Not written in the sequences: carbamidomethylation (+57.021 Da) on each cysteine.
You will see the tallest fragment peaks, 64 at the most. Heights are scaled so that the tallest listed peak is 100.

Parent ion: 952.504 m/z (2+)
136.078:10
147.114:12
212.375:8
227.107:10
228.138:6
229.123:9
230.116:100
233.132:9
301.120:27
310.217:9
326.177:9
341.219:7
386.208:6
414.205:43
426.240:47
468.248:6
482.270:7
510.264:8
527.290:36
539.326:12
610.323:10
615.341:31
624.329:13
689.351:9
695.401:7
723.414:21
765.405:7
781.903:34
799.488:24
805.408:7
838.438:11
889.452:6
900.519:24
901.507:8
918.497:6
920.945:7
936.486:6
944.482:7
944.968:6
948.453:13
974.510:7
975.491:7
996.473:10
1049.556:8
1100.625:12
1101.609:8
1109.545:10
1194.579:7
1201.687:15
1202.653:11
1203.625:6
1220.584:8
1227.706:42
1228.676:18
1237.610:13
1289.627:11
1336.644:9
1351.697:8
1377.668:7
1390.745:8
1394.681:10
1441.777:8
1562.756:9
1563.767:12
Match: IDLPEVQIEHDPELEK
Estimated confidence: 0.90
PTMs: none | Monoisotopic mass: 1902.9575 Da | Share of listed intensity explained: 19% | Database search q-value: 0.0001 | Source protein: Zinc finger protein 638 (ZNF638, Q14966) | Residues: 1083-1098 | Observed mass: 1902.993 Da
Matched peaks:
147.114  y1
229.123  b2
615.341  y5
781.903  y13^2
838.438  y14^2
996.473  y8
1109.545  y9
1220.584  y10-NH3
1237.610  y10
1289.627  b11
1562.756  y13
1563.767  y13+i

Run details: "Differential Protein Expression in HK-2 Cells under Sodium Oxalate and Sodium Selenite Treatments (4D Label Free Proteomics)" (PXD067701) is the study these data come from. Species: Homo sapiens. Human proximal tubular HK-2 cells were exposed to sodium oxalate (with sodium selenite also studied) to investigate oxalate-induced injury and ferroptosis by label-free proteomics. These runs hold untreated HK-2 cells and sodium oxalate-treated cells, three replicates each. Experimental condition: strain: HK-2; material: cells; treatment: sodium oxalate. Enzymatic digestion was performed using trypsin. MS2 spectra: HCD, acquired on Q Exactive.